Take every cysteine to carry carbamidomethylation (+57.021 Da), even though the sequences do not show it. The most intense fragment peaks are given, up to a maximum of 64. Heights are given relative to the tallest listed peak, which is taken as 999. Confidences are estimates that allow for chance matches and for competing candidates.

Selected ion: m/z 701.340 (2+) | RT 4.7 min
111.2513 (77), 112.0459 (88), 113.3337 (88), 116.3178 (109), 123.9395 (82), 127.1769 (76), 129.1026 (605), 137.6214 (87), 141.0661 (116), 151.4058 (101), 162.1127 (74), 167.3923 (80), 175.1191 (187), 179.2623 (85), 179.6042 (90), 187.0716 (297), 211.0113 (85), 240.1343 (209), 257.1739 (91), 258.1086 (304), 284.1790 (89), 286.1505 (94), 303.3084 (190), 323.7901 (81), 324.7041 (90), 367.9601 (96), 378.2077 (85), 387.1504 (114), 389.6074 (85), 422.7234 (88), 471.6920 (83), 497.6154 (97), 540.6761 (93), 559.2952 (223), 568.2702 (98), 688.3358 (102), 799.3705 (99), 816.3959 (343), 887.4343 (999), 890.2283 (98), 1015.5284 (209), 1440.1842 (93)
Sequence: ADAEKAQEQQQR
Assignment confidence: secure
Competing matches: none
Mods: none
Bond coverage: 8 of 11
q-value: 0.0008
Observed mass: 1400.665 Da
Residues whose order the peaks leave open: A1-D2
Labelled peaks: 175.1191 -> y1+; 187.0716 -> b2+; 258.1086 -> b3+; 286.1505 -> y2-NH3+; 387.1504 -> b4+; 559.2952 -> y4+; 568.2702 -> b6-H2O+; 688.3358 -> y5+; 799.3705 -> y6-NH3+; 816.3959 -> y6+; 887.4343 -> y7+; 1015.5284 -> y8+

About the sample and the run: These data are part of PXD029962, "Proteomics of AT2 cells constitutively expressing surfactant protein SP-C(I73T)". Species: Mus musculus. Sample conditions: strain: C57BL/6J; material: isolated lung alveolar type 2 cells; genotype: Sftpc I73T knock-in (I73T/CreERT). Enzyme: trypsin. Tandem mass spectra were obtained on Q Exactive HF by means of HCD fragmentation.